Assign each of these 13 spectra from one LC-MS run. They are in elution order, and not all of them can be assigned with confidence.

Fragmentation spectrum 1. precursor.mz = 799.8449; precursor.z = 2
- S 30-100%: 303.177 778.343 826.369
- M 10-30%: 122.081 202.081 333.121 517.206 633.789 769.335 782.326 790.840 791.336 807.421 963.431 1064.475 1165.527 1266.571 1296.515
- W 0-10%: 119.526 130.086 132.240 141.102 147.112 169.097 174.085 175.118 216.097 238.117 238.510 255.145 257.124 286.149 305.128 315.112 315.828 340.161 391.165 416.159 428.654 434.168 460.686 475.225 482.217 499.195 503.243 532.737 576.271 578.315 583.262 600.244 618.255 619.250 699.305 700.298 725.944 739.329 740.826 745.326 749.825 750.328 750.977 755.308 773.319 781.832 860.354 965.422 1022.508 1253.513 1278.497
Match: (+43.01)-GTMTTTHSYTGDQR
Certainty: highly likely, 85%
Lower-ranked matches: none of these [less likely, 15%]
Intensity explained: 71%
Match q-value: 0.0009
Species: Synechocystis sp.
Ion assignments: 174.085 a2, 175.118 y1, 202.081 b2, 286.149 y2-17, 303.177 y2, 305.128 a3, 315.112 b3-18, 333.121 b3, 340.161 int(TTH), 416.159 b4-18, 434.168 b4, 475.225 y4, 482.217 y8^2, 517.206 b5-18, 532.737 y9^2, 576.271 y5, 583.262 y10^2, 618.255 b6-18, 633.789 y11^2, 699.305 y12^2, 739.329 y6, 740.826 y13-18^2, 745.326 a7, 749.825 y13^2, 750.328 y13^2 iso1, 755.308 b7-18, 773.319 b7, 790.840 prec-18^2, 791.336 prec-17^2, 826.369 y7, 860.354 b8, 963.431 y8, 1064.475 y9, 1165.527 y10, 1266.571 y11, 1278.497 b12-18, 1296.515 b12

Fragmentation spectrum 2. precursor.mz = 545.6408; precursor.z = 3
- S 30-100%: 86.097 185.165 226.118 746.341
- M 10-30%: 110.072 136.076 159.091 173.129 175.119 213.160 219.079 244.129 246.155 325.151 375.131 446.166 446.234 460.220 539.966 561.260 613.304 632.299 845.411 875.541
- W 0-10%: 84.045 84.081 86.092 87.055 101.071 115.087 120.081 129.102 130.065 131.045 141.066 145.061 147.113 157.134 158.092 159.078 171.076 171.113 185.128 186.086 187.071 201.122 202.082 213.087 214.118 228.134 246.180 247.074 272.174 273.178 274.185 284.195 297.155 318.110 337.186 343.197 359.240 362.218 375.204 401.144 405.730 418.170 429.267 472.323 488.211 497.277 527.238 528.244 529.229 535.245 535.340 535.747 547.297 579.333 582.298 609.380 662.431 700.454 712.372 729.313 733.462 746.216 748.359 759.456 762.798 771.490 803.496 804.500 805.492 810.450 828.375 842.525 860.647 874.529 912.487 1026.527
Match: RVNGGEVLSNHIIAR
Certainty: almost certain, 98%
Intensity explained: 25%
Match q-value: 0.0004
Species: Synechocystis sp.
Ion assignments: 84.045 immonium E-18, 86.097 immonium L/I, 87.055 immonium N, 110.072 immonium H, 120.081 b2-17^2, 158.092 y1-17, 175.119 y1, 246.155 y2, 359.240 y3, 362.218 y6^2, 405.730 y7^2, 472.323 y4, 539.966 prec-17^3, 582.298 b11^2, 609.380 y5, 613.304 b6, 712.372 b7, 810.450 y7, 912.487 b9, 1026.527 b10

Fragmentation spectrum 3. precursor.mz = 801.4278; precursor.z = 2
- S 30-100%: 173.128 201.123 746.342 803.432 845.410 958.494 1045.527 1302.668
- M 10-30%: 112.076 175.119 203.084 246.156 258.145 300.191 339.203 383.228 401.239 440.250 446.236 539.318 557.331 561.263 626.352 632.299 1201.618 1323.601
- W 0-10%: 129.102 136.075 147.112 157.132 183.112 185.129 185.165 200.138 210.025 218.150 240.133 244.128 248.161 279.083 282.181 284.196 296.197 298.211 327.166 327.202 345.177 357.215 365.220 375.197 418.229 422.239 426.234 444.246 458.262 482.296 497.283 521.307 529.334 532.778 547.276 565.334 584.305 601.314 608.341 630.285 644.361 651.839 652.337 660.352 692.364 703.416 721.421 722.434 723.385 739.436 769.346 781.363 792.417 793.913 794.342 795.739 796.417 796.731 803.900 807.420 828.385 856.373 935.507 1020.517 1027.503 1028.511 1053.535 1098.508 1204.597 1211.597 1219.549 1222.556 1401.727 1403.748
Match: SIVTK(+27.99)SIVNADAEAR
Certainty: highly likely, 90%
Intensity explained: 76%
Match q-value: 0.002
Species: Synechocystis sp.
Ion assignments: 173.128 a2, 175.119 y1, 183.112 b2-18, 201.123 b2, 240.133 int(TK(+27.99)-18), 244.128 int(K(+27.99)S), 246.156 y2, 258.145 int(TK(+27.99)), 282.181 b3-18, 300.191 b3, 327.166 int(TK(+27.99)S-18), 327.202 int(IVN), 339.203 int(VTK(+27.99)-18), 345.177 int(TK(+27.99)S), 357.215 int(VTK(+27.99)), 375.197 y3, 383.228 b4-18, 401.239 b4, 444.246 int(VTK(+27.99)S), 446.236 y4, 458.262 int(TK(+27.99)SI), 529.334 a5, 539.318 b5-18, 557.331 b5, 561.263 y5, 601.314 y11^2, 626.352 b6-18, 632.299 y6, 644.361 b6, 651.839 y12^2, 652.337 y12^2 iso1, 692.364 y13-18^2, 739.436 b7-18, 746.342 y7, 792.417 prec-18^2, 828.385 y8-17, 845.410 y8, 958.494 y9, 1045.527 y10, 1201.618 y11, 1302.668 y12, 1401.727 y13

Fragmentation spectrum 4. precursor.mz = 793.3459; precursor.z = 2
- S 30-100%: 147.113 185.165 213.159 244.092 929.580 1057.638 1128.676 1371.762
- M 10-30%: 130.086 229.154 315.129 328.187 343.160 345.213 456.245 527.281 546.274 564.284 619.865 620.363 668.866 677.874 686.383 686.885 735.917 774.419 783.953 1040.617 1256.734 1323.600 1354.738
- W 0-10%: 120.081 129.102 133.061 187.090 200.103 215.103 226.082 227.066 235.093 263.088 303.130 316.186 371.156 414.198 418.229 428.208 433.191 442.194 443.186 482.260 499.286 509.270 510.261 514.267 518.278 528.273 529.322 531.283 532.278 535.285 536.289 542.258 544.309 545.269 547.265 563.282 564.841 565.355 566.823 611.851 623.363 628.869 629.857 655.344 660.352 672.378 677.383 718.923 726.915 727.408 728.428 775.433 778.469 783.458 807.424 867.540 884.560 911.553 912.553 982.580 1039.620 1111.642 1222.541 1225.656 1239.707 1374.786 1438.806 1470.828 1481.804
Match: MMTGDDQFLEAAEK
Certainty: more likely than not, 80%
Lower-ranked matches: none of these [less likely, 20%]
Ion assignments: 120.081 immonium F, 129.102 y1-18, 130.086 y1-17, 147.113 y1, 235.093 a2, 263.088 b2, 418.229 y4, 547.265 y5, 660.352 y6, 807.424 y7, 1222.541 y11, 1323.600 y12

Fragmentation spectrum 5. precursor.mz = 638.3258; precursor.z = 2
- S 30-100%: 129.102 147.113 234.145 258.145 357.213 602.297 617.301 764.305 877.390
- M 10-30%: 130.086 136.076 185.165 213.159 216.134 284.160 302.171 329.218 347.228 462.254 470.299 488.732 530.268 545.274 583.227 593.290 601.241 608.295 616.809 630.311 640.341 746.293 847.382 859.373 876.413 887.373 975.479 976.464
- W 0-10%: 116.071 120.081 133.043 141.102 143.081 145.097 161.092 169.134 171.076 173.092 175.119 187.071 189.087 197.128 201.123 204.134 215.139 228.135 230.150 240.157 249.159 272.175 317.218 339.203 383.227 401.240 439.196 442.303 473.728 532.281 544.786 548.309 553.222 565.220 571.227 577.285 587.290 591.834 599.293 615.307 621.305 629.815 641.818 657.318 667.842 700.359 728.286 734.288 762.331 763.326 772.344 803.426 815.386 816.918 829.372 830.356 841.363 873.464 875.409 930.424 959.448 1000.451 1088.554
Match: STLVIYDDLSK with a sodium ion in place of a proton (+21.982 Da) (unlocalised)
Certainty: highly likely, 90%
Species: Synechocystis sp.
Ion assignments: 129.102 y1-18, 130.086 y1-17, 136.076 immonium Y, 147.113 y1, 161.092 a2, 171.076 b2-18, 189.087 b2, 216.134 y2-18, 234.145 y2, 284.160 b3-18, 302.171 b3, 329.218 y3-18, 347.228 y3, 383.227 b4-18, 401.240 b4, 462.254 y4, 629.815 prec-17^2, 762.331 y6, 875.409 y7

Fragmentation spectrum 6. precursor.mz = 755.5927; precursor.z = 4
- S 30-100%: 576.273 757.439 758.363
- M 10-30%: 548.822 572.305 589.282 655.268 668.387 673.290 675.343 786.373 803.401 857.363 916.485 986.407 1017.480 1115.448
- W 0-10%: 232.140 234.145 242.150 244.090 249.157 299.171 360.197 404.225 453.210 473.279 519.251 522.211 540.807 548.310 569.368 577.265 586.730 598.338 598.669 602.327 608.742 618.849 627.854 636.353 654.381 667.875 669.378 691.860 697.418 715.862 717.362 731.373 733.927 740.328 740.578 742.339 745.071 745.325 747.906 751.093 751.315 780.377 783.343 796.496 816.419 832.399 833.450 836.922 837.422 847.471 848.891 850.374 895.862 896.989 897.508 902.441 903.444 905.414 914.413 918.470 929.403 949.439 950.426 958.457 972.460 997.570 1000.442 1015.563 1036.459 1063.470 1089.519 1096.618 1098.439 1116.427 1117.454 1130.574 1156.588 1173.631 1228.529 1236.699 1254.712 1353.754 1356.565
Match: TREGNDLYNEMIESNVINADKPEESK with an aluminium ion in place of three protons (+23.958 Da); the site is not settled
Certainty: highly likely, 90%
Species: Synechocystis sp.
Ion assignments: 234.145 y2, 589.282 y5, 608.742 b10^2, 655.268 b6-18, 673.290 b6, 715.862 y13^2, 745.325 y19^3, 751.093 prec-18^4, 780.377 y14^2, 786.373 b7, 832.399 y7, 836.922 y15^2, 837.422 y15^2 iso1, 895.862 b15^2, 902.441 y16^2, 903.444 y8, 929.403 b24^3, 949.439 b8, 1000.442 y9-17, 1017.480 y9, 1063.470 b9, 1130.574 y10

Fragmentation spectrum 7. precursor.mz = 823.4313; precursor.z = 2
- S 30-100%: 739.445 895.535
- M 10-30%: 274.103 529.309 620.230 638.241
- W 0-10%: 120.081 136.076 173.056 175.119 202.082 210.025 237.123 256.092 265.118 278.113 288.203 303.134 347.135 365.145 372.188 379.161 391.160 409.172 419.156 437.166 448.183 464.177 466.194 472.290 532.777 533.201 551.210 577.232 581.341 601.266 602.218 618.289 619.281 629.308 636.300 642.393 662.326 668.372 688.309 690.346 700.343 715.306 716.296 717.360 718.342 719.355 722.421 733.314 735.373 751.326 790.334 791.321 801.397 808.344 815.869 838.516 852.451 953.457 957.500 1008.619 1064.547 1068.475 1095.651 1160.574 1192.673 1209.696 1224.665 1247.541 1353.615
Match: (+43.01)-ETYNSLGVPIGPTVR
Certainty: highly likely, 90%
Intensity explained: 83%
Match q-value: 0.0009
Species: Synechocystis sp.
Ion assignments: 136.076 immonium Y, 173.056 b1, 175.119 y1, 202.082 int(NS), 237.123 int(TY-28), 256.092 b2-18, 265.118 int(TY), 274.103 b2, 278.113 int(YN), 347.135 int(YNS-18), 365.145 int(YNS), 372.188 int(NSLG), 379.161 int(TYN), 409.172 a3, 419.156 b3-18, 437.166 b3, 466.194 int(TYNS), 472.290 y4, 529.309 y5, 533.201 b4-18, 551.210 b4, 620.230 b5-18, 638.241 b5, 642.393 y6, 722.421 y7-17, 733.314 b6-18, 739.445 y7, 751.326 b6, 790.334 b7-18, 791.321 b7-17, 808.344 b7, 838.516 y8, 895.535 y9, 1008.619 y10, 1095.651 y11, 1192.673 y12-17, 1209.696 y12

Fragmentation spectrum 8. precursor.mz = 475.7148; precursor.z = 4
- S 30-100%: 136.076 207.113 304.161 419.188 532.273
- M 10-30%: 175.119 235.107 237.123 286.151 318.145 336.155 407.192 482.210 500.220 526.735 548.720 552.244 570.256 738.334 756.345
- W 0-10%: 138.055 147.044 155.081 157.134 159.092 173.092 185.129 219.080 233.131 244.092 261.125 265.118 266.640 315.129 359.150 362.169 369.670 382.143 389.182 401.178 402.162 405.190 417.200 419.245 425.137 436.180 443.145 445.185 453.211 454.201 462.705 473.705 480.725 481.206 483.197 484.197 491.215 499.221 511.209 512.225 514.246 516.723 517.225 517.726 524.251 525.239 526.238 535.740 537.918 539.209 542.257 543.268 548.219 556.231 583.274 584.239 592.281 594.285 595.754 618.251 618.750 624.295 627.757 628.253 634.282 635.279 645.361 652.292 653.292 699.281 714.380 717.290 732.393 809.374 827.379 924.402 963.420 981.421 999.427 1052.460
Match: YATYAM(+15.99)LAGDASILDER + an aluminium ion in place of three protons (+23.958 Da) (site open)
Certainty: highly likely, 90%
Species: Synechocystis sp.
Ion assignments: 136.076 immonium Y, 155.081 int(AT-18), 157.134 int(LA-28), 173.092 int(AT), 175.119 y1, 185.129 int(LA), 207.113 a2, 219.080 int(AM(+15.99)), 233.131 int(M(+15.99)L-28), 235.107 b2, 237.123 int(TY-28), 261.125 int(M(+15.99)L), 265.118 int(TY), 266.640 y4^2, 286.151 y2-18, 304.161 y2, 318.145 b3-18, 336.155 b3, 382.143 int(YAM(+15.99)), 389.182 int(M(+15.99)LAG), 401.178 y3-18, 402.162 y3-17, 407.192 int(ATYA), 419.188 y3, 462.705 y8-18^2, 481.206 b4-18, 491.215 y9-18^2, 499.221 b4, 500.220 y9^2, 526.735 y10-18^2, 532.273 y4, 535.740 y10^2, 542.257 a5, 552.244 b5-18, 570.256 b5, 583.274 y11-18^2, 592.281 y11^2, 645.361 y5, 653.292 b6-64, 699.281 b6-18, 714.380 y6-18, 717.290 b6, 732.393 y6, 924.402 y8-18, 981.421 y9-18, 999.427 y9, 1052.460 y10-18

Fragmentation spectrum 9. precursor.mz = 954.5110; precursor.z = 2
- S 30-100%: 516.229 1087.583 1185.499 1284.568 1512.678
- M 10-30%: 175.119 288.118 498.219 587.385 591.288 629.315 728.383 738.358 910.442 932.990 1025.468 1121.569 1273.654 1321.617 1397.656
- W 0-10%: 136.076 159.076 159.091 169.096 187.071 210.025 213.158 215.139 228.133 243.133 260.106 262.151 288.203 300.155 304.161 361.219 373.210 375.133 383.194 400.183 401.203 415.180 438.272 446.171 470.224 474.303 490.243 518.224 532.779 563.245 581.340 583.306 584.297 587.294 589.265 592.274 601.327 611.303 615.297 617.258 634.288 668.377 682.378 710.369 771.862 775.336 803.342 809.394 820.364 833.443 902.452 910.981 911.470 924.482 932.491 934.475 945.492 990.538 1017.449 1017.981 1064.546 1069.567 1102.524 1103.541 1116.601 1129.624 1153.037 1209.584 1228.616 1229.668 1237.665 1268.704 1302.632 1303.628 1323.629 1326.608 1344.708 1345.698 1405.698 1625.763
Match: LEIAETLTQNADLIVSR with a sodium ion in place of a proton (+21.982 Da); the site is not settled
Certainty: about even, 40%
Lower-ranked matches: none of these [about even, 60%]
Ion assignments: 175.119 y1, 215.139 a2, 243.133 b2, 262.151 y2, 361.219 y3, 474.303 y4, 587.385 y5, 833.443 y15^2, 945.492 prec-18^2, 1116.601 y10, 1321.617 b12

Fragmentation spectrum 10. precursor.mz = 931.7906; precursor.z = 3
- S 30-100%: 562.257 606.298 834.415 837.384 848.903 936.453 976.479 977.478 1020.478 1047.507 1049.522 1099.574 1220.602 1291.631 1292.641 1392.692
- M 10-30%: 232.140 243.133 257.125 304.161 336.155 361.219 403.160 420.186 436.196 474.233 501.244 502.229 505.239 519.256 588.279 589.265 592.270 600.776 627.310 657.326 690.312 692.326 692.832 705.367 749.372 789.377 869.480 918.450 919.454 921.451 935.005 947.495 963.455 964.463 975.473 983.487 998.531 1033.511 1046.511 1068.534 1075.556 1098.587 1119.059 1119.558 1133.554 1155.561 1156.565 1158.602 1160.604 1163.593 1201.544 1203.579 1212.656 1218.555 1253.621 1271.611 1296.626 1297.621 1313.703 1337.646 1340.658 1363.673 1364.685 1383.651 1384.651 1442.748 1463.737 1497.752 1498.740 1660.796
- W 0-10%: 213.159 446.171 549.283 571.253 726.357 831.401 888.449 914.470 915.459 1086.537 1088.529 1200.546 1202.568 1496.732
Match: IVIGEGERDDAPMLYIGEEVGIC(+57.02)TR with an M+1 precursor
Certainty: more likely than not, 80%
Lower-ranked matches: none of these [less likely, 20%]
Ion assignments: 213.159 b2, 436.196 y3, 502.229 y9-17^2, 549.283 y4, 589.265 y5-17, 606.298 y5, 692.326 b13^2, 692.832 b13^2 iso1, 705.367 y6, 834.415 y7, 915.459 b17^2, 963.455 y8, 964.463 y8 iso1, 1020.478 y9, 1133.554 y10, 1155.561 b11, 1156.565 b11 iso1, 1296.626 y11, 1297.621 y11 iso1, 1383.651 b13, 1384.651 b13 iso1, 1392.692 y12-17, 1496.732 b14

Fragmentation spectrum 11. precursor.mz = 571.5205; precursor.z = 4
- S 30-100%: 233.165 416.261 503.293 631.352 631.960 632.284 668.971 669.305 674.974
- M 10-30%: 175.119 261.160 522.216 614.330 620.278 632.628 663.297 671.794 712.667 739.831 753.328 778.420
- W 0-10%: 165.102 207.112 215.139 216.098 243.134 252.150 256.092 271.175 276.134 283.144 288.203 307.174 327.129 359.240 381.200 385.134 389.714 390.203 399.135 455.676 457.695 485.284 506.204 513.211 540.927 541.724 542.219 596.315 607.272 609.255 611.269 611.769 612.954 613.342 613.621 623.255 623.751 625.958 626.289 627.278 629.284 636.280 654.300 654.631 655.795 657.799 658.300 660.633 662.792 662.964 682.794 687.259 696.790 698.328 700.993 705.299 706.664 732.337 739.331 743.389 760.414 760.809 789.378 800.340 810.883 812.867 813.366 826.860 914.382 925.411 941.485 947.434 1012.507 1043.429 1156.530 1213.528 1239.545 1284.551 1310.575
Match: FLEGSELNELTAYFQSGALR, carrying a calcium ion in place of two protons (+37.947 Da) at an undetermined site
Certainty: highly likely, 90%
Species: Synechocystis sp.
Ion assignments: 175.119 y1, 215.139 int(LT), 216.098 int(QS), 233.165 a2, 243.134 int(LE), 252.150 y5^2, 261.160 b2, 271.175 y2-17, 276.134 int(FQ), 288.203 y2, 307.174 y6-18^2, 359.240 y3, 381.200 y7-17^2, 389.714 y7^2, 390.203 b3, 416.261 y4, 485.284 y5-18, 503.293 y5, 613.342 y6-18, 614.330 y6-17, 631.352 y6, 663.297 b6, 760.414 y7-18, 778.420 y7, 810.883 y14^2, 941.485 y8, 947.434 y17^2

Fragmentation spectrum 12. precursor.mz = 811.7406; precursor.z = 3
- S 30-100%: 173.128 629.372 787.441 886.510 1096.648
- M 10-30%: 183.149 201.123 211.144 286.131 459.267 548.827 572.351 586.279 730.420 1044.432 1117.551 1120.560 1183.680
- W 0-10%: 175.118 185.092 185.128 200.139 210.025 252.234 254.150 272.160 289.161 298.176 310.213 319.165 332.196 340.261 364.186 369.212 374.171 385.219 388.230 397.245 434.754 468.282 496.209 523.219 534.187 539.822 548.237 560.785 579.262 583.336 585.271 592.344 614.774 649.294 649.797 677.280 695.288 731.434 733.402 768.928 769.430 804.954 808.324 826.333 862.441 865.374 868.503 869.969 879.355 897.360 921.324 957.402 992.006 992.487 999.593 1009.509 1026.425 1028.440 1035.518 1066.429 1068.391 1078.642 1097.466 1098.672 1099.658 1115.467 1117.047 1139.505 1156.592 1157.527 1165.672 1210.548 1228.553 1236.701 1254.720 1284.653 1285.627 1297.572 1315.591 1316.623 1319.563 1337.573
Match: unknown

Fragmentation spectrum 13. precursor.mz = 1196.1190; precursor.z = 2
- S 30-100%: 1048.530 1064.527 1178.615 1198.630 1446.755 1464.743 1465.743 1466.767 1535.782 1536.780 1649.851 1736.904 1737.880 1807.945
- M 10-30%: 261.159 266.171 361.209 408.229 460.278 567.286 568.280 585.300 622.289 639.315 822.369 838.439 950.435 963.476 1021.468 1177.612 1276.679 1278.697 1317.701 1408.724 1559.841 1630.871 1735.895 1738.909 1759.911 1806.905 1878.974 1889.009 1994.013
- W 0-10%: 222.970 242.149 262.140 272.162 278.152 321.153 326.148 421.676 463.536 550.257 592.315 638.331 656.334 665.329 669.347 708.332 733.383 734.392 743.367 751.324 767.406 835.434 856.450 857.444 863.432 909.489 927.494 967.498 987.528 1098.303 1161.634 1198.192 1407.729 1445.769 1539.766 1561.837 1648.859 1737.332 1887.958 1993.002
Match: SALQNAASIAGMVLTTEC(+57.02)IVVDK
Certainty: almost certain, 99%
Intensity explained: 30%
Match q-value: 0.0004
Species: Synechocystis sp.
Ion assignments: 242.149 int(IAG), 262.140 y2, 272.162 b3, 361.209 y3, 460.278 y4, 567.286 b6-18, 568.280 b6-17, 585.300 b6, 638.331 b7-18, 639.315 b7-17, 656.334 b7, 733.383 y6, 743.367 b8, 838.439 b9-18, 856.450 b9, 909.489 b10-18, 927.494 b10, 963.476 y8, 1064.527 y9, 1177.612 y10, 1276.679 y11, 1407.729 y12, 1464.743 y13, 1535.782 y14, 1630.871 y15-18, 1648.859 y15, 1735.895 y16

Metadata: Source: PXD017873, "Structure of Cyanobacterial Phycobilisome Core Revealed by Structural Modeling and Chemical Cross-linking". Derived from Synechocystis sp. PCC 6803 substr. GT-S. Experimental condition: treatment: BS3 chemical cross-linking. Proteins were proteolysed with trypsin. MS/MS acquired on Q Exactive HF.